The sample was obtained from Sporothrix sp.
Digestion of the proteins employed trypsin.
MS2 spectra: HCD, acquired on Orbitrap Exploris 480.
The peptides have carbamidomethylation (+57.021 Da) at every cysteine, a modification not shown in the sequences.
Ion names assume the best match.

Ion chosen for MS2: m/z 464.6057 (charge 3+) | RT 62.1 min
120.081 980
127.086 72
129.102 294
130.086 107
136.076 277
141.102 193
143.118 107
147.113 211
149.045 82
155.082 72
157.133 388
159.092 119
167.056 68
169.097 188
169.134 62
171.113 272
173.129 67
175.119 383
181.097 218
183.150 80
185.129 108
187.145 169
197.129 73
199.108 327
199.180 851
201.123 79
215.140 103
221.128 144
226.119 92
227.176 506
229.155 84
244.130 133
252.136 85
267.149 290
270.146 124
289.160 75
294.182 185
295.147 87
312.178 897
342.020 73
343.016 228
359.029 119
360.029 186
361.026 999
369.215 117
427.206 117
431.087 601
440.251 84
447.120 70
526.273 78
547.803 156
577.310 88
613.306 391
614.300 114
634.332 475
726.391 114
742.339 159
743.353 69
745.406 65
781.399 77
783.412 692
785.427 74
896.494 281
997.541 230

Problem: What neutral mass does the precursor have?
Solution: Neutral mass: 1390.795 Da; formula: (m/z − 1.00728) × 3.

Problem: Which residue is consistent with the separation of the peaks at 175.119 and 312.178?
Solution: The residue mass of histidine (H) is 137.059, which matches the gap of 137.059.

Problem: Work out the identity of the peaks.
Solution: y1 +R = 175.119, y2 +H = 312.178, y3 +D = 427.206, y4 +V = 526.273, y5 +S = 613.306, y6 +I = 726.391, y7 +G = 783.412, y8 +I = 896.494, y9 +T = 997.541, y10²⁺ +P = 547.803, b2 +LL = 227.176, a2 = 199.180, internal APT-H2O = 252.136, internal APT = 270.146, internal PTIG = 369.215

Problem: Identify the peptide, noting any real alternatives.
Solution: LLAPTIGISVDHR
Match confidence: secure, 99%

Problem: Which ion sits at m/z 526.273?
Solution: That peak, m/z 526.273, is y4: the last 4 residues (VDHR), charge 1+.

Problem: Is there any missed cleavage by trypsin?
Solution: Zero.

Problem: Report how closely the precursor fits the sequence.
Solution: The mass error is +1.5 ppm, as the calculated m/z is 464.6050.

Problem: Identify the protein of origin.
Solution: 60S ribosomal protein L13 (SEUCBS140593_010644, A0ABP0D4H6, Sporothrix eucalyptigena), residues 88 to 100; it is shared, with other genes numbering 1.